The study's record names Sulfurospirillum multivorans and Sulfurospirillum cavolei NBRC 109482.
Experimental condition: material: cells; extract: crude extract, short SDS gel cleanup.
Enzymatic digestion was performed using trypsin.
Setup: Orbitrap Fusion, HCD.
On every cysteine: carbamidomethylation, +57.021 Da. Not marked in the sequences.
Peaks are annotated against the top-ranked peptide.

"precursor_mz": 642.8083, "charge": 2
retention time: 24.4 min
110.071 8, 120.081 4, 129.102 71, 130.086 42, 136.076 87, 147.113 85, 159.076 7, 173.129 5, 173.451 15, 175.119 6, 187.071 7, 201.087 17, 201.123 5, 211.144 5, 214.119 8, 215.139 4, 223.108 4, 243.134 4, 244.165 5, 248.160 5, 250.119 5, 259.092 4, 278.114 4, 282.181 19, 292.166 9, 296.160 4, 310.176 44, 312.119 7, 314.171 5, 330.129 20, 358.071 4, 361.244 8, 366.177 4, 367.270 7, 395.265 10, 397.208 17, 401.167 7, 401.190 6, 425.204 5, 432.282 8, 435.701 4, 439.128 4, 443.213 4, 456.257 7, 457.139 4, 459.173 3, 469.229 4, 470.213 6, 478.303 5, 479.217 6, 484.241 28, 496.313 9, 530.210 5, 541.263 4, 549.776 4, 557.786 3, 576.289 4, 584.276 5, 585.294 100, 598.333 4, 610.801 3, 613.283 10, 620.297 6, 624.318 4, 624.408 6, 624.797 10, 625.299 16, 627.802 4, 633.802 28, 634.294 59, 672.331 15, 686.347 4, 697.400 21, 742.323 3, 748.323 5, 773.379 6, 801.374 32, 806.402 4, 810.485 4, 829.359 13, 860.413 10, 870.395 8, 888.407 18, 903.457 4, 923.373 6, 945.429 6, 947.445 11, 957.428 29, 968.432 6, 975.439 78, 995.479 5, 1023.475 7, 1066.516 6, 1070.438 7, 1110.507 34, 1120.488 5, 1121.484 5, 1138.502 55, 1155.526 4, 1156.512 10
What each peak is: 147.113 -> y1 +K, 310.176 -> y2 +Y, 397.208 -> y3 +S, 484.241 -> y4 +S, 613.283 -> y5 +E, 742.323 -> y6 +E, 829.359 -> y7 +S, 549.776 -> y9^2 +LR, 585.294 -> y10^2 +A, 187.071 -> b2 +N(+0.98)A, 456.257 -> b4 +LR, 672.331 -> b6 +SE, 801.374 -> b7 +E, 401.190 -> b7^2, 888.407 -> b8 +S, 975.439 -> b9 +S, 1138.502 -> b10 +Y, 129.102 -> y1-18, 130.086 -> y1-17, 292.166 -> y2-18, 968.432 -> y8-17, 541.263 -> y9-17^2, 576.289 -> y10-18^2, 870.395 -> b8-18, 435.701 -> b8-18^2, 957.428 -> b9-18, 479.217 -> b9-18^2, 1120.488 -> b10-18, 1121.484 -> b10-17, 159.076 -> a2, 773.379 -> a7, 860.413 -> a8, 947.445 -> a9, 1110.507 -> a10, 633.802 -> p-18^2, 634.294 -> p-17^2, 259.092 -> EE internal, 136.076 -> imm Y
Assignment: N(+0.98)ALRSEESSYK
Est. probability: 99%
Modified residues: deamidation on N1
Chemical formula: C53H85N15O22
Calculated monoisotopic mass: 1283.5994 Da
Precursor mass error: +2.1 ppm
Matched intensity: 70%
Protein's organism: Sulfurospirillum multivorans
Observed mass: 1283.602 Da
Stretches of unproven order: L3-R4